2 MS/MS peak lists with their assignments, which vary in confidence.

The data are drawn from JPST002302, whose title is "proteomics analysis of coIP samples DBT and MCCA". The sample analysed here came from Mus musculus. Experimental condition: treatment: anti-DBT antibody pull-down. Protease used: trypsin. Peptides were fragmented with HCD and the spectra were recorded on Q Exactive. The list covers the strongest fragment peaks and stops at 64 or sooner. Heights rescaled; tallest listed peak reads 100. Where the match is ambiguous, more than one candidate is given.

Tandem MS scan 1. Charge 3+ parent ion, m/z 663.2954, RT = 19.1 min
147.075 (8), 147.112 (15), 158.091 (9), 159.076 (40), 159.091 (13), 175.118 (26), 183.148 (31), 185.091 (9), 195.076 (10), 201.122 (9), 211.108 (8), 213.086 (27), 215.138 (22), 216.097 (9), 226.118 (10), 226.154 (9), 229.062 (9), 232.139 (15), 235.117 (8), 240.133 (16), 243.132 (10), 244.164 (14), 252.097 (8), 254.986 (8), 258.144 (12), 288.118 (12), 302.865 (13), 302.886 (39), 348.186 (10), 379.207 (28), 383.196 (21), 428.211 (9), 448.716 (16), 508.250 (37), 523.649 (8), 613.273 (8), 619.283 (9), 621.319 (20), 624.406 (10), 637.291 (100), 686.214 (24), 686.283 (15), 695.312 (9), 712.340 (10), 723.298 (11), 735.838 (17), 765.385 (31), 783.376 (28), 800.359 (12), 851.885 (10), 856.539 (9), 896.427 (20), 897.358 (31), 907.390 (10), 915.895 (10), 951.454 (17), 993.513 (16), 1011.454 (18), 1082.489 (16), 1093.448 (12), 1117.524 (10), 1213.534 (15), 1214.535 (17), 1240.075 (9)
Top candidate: SAETEKEMAN[Deamidated]MKEEFGR
Match confidence: 0.99
Next best: none close
Assigned peaks:
mz,ion
158.091,y1-NH3
159.076,b2
175.118,y1
232.139,y2
240.133,int EK-H2O
258.144,int EK
288.118,b3
379.207,y3
383.196,y6²⁺
448.716,y7²⁺
508.250,y4
619.283,y5-H2O
637.291,y5
735.838,y12²⁺
765.385,y6
800.359,y13²⁺
896.427,y7
1011.454,y8
1082.489,y9
1213.534,y10
1214.535,y10 13C

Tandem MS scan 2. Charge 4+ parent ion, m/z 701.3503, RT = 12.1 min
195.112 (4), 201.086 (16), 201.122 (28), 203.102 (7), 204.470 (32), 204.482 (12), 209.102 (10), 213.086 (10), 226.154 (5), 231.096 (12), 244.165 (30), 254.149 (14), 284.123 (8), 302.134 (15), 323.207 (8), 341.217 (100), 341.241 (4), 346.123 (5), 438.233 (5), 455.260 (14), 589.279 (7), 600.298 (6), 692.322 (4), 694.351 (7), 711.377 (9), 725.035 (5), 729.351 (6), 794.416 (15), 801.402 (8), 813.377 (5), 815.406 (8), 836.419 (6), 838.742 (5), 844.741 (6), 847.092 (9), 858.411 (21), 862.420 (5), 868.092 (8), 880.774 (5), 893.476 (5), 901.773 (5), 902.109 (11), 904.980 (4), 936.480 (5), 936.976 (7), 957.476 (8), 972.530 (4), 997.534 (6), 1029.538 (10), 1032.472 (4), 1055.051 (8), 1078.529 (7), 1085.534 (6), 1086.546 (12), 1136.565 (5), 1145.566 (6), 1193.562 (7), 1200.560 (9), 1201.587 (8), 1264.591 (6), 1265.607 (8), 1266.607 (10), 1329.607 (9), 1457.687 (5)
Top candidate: VTAETEN[Deamidated]GKTVTIKEDQVM[Oxidation]QQNPPK
Match confidence: 0.80
Next best: none close
Assigned peaks:
mz,ion
195.112,int PP
201.086,int AE
201.122,b2
203.102,int ET-CO
213.086,int ET-H2O
226.154,y2-H2O
231.096,int ET
244.165,y2
254.149,b3-H2O
284.123,int TAE-H2O
302.134,int TAE
323.207,y3-H2O
341.217,y3
346.123,int TEN[Deamidated]
438.233,y4-NH3
455.260,y4
694.351,y6-NH3
711.377,y6
729.351,y12²⁺
794.416,y7-CH4SO
801.402,y21³⁺
836.419,y14²⁺
858.411,y7
868.092,y23³⁺
893.476,y8-CH4SO
901.773,y24³⁺
902.109,y24³⁺ 13C
936.480,y16²⁺
936.976,y16²⁺ 13C
957.476,y8
1032.472,b10
1085.534,y9
1086.546,y19²⁺
1136.565,y10-CH4SO
1200.560,y10
1201.587,y21²⁺
1265.607,y11-CH4SO
1266.607,y11-CH4SO 13C
1329.607,y11
1457.687,y12